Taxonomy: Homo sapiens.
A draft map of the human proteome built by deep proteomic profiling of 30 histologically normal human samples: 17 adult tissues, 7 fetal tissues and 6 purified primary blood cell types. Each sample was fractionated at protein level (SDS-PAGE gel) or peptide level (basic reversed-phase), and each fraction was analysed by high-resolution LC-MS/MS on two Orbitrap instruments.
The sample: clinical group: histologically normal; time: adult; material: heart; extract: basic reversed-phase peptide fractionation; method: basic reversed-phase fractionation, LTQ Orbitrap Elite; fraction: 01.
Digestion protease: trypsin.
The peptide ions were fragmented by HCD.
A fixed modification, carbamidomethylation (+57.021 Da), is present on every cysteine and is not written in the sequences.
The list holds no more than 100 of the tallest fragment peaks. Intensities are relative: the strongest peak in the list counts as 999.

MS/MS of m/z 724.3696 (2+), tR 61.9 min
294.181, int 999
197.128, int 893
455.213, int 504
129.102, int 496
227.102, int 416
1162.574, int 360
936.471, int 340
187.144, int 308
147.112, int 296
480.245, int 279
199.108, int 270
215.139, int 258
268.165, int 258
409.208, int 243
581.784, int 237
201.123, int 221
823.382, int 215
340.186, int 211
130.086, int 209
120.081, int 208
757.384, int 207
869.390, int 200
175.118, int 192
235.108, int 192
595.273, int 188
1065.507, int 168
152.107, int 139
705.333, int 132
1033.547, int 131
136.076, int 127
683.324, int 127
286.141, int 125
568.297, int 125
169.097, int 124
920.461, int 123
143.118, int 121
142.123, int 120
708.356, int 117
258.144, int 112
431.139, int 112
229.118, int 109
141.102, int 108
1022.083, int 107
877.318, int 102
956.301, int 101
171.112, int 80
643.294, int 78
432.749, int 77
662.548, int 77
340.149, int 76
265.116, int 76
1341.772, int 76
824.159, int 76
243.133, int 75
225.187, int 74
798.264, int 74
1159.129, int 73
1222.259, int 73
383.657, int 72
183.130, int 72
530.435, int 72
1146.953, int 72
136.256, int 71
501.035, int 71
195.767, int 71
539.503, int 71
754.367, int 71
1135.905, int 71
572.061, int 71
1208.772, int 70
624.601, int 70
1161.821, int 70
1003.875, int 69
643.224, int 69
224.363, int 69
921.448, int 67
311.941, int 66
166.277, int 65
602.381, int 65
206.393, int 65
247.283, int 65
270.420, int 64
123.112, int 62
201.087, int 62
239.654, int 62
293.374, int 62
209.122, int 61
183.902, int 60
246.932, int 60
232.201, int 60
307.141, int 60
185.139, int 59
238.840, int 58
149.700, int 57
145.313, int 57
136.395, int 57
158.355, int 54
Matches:
1. LTAPELDIDAN[+0.9840]FK (99%)
PTMs: deamidation on N11
Molecular formula: C65H102N14O23
Calculated mass: 1446.7242 Da
Error: +0.3 ppm
Share of listed intensity explained: 47%
Protein match: Titin (TTN, Q8WZ42)
Species: Homo sapiens
Residues the ladder does not order: L1-T2
Fragment assignments:
* 294.18 = y2+
* 197.13 = b2-H2O+
* 455.21 = internal PELD
* 129.10 = y1-H2O+
* 936.47 = y8+
* 187.14 = a2+
* 147.11 = y1+
* 480.25 = y4+
* 215.14 = b2+
* 268.17 = b3-H2O+
* 409.21 = y3+
* 581.78 = y10++
* 823.38 = y7+
* 340.19 = internal PEL
* 130.09 = y1-NH3+
* 120.08 = imm(F)
* 595.27 = y5+
* 1065.51 = y9+
* 683.32 = internal PELDID
* 568.30 = internal PELDI
* 708.36 = y6+